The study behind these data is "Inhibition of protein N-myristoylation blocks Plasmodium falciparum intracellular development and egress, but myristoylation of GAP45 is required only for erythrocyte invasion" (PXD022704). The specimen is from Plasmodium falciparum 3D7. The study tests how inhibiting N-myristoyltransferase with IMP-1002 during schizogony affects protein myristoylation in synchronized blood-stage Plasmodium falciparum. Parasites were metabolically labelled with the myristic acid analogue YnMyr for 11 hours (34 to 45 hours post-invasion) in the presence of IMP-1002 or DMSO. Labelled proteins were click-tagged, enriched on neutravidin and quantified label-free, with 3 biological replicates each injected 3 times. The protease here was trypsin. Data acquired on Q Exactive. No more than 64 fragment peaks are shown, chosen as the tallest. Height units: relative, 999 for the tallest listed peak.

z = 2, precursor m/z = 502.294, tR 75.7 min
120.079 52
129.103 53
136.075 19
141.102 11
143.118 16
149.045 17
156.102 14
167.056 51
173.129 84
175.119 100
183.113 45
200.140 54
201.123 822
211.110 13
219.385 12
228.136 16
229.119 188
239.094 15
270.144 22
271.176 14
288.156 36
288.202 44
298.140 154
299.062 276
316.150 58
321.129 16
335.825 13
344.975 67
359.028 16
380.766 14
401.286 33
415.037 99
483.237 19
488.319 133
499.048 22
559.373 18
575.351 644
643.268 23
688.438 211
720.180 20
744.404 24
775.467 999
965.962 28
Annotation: 175.12: y1; 288.20: y2; 401.29: y3; 488.32: y4; 575.35: y5; 688.44: y6; 775.47: y7; 229.12: b2; 316.15: b3; 271.18: y2-NH3; 211.11: b2-H2O; 298.14: b3-H2O; 201.12: a2; 288.16: a3
Best match: DLSLSSILR
Conf.: near certain
Formula: C43H78N12O15
Calculated mass: 1002.5710 Da
Backbone bonds with an ion: 7 of 8
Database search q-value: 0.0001
Organism: Plasmodium falciparum
Stretches of unproven order: D1-L2